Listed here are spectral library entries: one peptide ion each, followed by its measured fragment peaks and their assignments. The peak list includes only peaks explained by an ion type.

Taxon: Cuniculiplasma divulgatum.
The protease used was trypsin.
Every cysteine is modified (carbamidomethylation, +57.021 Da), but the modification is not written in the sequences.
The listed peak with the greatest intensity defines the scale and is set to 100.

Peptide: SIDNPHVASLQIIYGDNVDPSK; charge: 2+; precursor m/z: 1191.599
331.195 : 11 <y3>,
446.223 : 5 <y4>,
572.789 : 1 <b11-H2O^2>,
659.335 : 2 <y6>,
664.305 : 1 <b6>,
763.375 : 2 <b7>,
774.364 : 2 <y7>,
804.925 : 1 <b15^2>,
831.388 : 32 <y8>,
834.411 : 2 <b8>,
921.446 : 3 <b9>,
994.454 : 58 <y9>,
1016.520 : 3 <b10-H2O>,
1034.535 : 6 <b10>,
1107.540 : 24 <y10>,
1162.593 : 42 <b11>,
1220.622 : 7 <y11>,
1257.651 : 2 <b12-H2O>,
1275.678 : 38 <b12>,
1348.683 : 1 <y12>,
1388.757 : 25 <b13>,
1551.822 : 9 <b14>,
1936.992 : 4 <b18>,
2052.020 : 7 <b19>,
2382.202 : 100 <p>
Probability: 99%